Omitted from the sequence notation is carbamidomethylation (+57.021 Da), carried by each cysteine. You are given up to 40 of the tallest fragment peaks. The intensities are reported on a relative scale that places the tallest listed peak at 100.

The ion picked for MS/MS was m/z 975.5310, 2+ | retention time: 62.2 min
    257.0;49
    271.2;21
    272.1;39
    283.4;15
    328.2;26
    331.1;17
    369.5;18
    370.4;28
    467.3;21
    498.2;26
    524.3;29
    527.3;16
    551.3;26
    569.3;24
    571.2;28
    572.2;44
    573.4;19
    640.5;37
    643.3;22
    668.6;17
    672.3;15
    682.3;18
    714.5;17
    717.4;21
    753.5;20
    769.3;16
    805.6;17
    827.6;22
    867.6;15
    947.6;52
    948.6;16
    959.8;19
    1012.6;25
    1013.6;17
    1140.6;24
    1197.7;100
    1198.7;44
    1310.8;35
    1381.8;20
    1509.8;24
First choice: AGGALAGAAIGGAGGAIAGAATAPR (0.99)
PTMs: none; Formula: C82H140N28O27; Theoretical neutral mass: 1949.0443 Da; Intensity explained: 61%; Backbone bonds with an ion: 14 of 24; From protein: Glycine zipper domain-containing protein (KEC54_04725, A0AAX3WHR9); Location: 49-73; Taxon: Methylorubrum extorquens; Observed mass: 1949.047 Da; Residues whose order the peaks leave open: A1-A4, G14-A16, G19-A23, P24-R25
Peak assignments:
- 272.1: y(2)
- 643.3: y(7)
- 714.5: y(8)
- 827.6: y(9)
- 1012.6: y(12)
- 1140.6: y(14)
- 571.2: y(14)++
- 1197.7: y(15)
- 1310.8: y(16)
- 1381.8: y(17)
- 1509.8: y(19)
- 257.0: b(4)
- 370.4: b(5)
- 498.2: b(7)
- 569.3: b(8)
- 640.5: b(9)
- 753.5: b(10)
- 867.6: b(12)
- 551.3: b(8)-H2O
- 1013.6: y(12) M+1
- 1198.7: y(15) M+1

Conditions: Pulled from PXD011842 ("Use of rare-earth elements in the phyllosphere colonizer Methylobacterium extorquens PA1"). Source species: Methylorubrum extorquens PA1. The sample: strain: PA1; material: bacterial cells. Enzyme used for proteolysis: trypsin. Mass spectrometer Orbitrap Fusion, fragmentation HCD. Expect fragment mass errors of up to 0.5 m/z.